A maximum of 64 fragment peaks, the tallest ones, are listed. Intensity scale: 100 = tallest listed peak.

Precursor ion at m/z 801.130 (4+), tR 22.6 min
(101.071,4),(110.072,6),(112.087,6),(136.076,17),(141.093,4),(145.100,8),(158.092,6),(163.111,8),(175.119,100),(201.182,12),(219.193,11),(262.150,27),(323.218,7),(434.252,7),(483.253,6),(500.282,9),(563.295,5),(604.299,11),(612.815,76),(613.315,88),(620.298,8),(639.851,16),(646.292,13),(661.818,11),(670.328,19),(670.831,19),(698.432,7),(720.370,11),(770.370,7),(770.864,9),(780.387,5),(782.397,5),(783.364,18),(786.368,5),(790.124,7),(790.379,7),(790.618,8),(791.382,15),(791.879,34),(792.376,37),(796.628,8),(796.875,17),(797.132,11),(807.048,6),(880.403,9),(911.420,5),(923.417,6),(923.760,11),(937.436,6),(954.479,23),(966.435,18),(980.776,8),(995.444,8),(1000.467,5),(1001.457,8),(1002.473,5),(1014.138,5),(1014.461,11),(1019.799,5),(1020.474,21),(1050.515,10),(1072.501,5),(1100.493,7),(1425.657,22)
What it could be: unidentified
Observed mass: 3200.491 Da

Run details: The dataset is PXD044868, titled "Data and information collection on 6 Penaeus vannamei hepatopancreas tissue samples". Species sampled: Penaeus vannamei. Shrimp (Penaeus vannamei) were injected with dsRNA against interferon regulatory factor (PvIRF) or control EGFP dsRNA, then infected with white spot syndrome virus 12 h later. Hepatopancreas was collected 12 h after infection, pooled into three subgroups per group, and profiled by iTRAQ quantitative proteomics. Recorded for this sample: material: hepatopancreas; treatment: white spot syndrome virus infection; time: 12 h post infection. Protein digestion was performed with trypsin. Which instrument? Q Exactive HF.